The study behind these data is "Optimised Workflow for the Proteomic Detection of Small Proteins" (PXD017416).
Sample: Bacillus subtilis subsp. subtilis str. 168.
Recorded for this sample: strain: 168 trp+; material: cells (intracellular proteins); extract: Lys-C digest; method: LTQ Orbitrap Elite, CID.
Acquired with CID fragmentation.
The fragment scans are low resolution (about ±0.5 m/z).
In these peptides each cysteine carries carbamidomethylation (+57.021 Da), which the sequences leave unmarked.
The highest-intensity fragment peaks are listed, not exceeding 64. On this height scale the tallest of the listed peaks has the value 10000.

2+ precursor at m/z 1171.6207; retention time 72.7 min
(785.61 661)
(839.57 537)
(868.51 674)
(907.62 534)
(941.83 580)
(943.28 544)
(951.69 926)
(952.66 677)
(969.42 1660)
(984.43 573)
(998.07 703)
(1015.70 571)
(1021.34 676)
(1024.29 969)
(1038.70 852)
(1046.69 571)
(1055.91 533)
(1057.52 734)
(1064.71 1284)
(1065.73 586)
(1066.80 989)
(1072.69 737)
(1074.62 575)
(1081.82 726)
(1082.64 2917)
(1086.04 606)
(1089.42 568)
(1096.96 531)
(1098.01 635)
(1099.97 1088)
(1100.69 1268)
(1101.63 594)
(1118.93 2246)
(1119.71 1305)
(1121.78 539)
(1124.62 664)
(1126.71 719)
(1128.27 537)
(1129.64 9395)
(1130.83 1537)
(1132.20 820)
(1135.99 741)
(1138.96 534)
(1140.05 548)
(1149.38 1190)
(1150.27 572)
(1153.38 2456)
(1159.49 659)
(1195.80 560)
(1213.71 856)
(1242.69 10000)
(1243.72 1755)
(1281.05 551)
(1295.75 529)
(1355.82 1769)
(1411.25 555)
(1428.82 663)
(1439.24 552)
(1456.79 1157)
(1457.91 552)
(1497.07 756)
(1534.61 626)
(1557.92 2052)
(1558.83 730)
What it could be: {"IDQSLDITTILPAVQ[Deamidated]EAIESGK": 0.80}
Labelled peaks:
y11: 1129.64
y12: 1242.69
y13: 1355.82
y14: 1456.79
y15: 1557.92
b7: 785.61
b10: 1100.69
b11: 1213.71
b8-H2O: 868.51
b9-H2O: 969.42
b10-H2O: 1082.64
b11-H2O: 1195.80
a10: 1072.69
b10+i: 1101.63
y11+i: 1130.83
y12+i: 1243.72
y14+i: 1457.91
y15+i: 1558.83